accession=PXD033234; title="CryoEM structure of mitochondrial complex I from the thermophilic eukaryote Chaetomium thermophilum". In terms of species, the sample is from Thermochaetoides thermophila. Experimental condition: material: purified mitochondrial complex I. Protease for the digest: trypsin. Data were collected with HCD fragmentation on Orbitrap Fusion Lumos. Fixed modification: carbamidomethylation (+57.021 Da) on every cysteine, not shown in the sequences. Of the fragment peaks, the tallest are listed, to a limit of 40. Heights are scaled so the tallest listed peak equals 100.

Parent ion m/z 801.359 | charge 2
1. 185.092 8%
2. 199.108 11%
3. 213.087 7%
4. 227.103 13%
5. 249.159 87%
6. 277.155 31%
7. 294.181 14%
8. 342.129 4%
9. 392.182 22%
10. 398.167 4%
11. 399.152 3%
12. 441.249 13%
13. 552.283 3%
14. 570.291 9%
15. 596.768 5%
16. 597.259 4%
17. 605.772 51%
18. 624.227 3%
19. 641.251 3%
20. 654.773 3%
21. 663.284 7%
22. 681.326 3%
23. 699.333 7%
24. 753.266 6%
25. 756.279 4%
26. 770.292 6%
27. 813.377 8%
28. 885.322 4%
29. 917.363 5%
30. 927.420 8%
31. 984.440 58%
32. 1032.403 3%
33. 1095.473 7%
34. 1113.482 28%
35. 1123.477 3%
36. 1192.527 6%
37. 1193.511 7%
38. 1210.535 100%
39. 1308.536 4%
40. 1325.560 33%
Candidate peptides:
- YLDPEGNNEEFFK (0.99)
Theoretical neutral mass: 1600.7046 Da
Matched intensity: 94%
Bonds covered: 10 of 12
Protein match: Chitin synthase (CTHT_0051660, G0SDG1)
Location: 160-172
Organism: Chaetomium thermophilum
Observed mass: 1600.703 Da
Order taken from the database: Y1-L2, F12-K13
Annotation:
* 294.181 = y2
* 441.249 = y3
* 570.291 = y4
* 699.333 = y5
* 813.377 = y6
* 927.420 = y7
* 984.440 = y8
* 1113.482 = y9
* 1210.535 = y10
* 605.772 = y10++
* 1325.560 = y11
* 663.284 = y11++
* 277.155 = b2
* 392.182 = b3
* 1308.536 = b11
* 552.283 = y4-H2O
* 681.326 = y5-H2O
* 1095.473 = y9-H2O
* 1192.527 = y10-H2O
* 1193.511 = y10-NH3
* 596.768 = y10-H2O++
* 597.259 = y10-NH3++
* 654.773 = y11-NH3++
* 249.159 = a2
* 185.092 = internal-DP-CO
* 199.108 = internal-PE-CO
* 213.087 = internal-DP
* 227.103 = internal-PE
* 342.129 = internal-DPE
* 398.167 = internal-PEGN
* 399.152 = internal-DPEG
* 641.251 = internal-PEGNNE